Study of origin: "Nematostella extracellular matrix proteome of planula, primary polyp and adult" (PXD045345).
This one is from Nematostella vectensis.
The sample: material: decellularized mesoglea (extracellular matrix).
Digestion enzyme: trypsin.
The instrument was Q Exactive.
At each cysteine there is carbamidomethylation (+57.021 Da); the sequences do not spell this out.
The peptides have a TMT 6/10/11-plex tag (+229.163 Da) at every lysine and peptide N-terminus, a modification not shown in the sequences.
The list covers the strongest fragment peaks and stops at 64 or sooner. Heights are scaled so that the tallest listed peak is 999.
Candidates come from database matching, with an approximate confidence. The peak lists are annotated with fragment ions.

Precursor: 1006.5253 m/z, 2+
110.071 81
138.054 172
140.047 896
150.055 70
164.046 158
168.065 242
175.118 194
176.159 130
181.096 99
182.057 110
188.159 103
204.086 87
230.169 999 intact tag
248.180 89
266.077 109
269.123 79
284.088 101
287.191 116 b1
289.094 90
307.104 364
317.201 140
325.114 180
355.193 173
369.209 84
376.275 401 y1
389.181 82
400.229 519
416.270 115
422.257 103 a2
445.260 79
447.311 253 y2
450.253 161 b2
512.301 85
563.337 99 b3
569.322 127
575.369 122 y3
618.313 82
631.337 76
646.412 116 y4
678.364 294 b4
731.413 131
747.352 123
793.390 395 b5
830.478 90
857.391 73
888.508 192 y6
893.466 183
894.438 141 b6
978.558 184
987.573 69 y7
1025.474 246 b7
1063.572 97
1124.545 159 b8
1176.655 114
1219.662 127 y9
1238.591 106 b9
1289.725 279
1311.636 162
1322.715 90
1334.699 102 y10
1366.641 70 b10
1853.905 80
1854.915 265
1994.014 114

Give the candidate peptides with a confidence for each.
GYLDDTMVNQAQAK
Certainty: 99%
Other candidates: -

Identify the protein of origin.
Manganese-transporting ATPase 13A1 (NEMVEDRAFT_v1g94425, A7RV60), residues 164 to 177; number of other genes with the same peptide: 1.